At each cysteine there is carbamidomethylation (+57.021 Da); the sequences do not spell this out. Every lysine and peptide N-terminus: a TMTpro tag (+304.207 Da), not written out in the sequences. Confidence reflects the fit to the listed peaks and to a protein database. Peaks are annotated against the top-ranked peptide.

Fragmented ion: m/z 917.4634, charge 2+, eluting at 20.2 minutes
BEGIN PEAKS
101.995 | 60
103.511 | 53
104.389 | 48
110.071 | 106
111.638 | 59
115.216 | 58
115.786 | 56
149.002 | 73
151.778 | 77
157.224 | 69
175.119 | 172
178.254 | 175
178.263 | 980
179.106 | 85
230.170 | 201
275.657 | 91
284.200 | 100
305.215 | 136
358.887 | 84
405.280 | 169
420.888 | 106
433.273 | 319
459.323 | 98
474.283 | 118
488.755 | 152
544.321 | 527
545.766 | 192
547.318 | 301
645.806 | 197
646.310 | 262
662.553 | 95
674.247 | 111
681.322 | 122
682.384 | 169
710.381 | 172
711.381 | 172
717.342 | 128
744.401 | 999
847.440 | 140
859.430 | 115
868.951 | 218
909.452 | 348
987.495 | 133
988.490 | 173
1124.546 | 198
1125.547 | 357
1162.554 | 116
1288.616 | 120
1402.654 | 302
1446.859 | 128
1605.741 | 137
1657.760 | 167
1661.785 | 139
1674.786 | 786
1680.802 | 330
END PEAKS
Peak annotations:
imm. H	110.07
y1	175.12
whole tag	305.22
a1	405.28
b1	433.27
y5	544.32
b6^2+	545.77
b2	547.32
b8^2+	645.81
b8^2+ isotope	646.31
b9^2+	681.32
a3	682.38
b3	710.38
y7	744.40
b4	847.44
y8	859.43
y9	987.50
y10	1124.55
ID: QNYHQDAEAAINR
Certainty: 99%
PTMs: only the fixed ones
Theoretical neutral mass: 1832.9090 Da
Mass error: +1.8 ppm
Explained intensity: 40%
Backbone bonds with an ion: 9 of 12
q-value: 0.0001
Protein: Ferritin heavy chain (Fth1, P09528)
Protein positions: 11-23
Order not shown by the fragments: A7-E8, A10-N12

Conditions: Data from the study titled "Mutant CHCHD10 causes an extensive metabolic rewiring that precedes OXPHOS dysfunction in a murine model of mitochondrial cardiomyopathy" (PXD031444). organism=Mus musculus. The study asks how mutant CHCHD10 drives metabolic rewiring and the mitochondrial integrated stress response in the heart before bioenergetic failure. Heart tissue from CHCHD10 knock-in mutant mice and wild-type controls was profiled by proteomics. Conditions of this sample: material: heart. Proteolysis was carried out with trypsin. Fragment spectra were generated by HCD and measured on Orbitrap Fusion Lumos.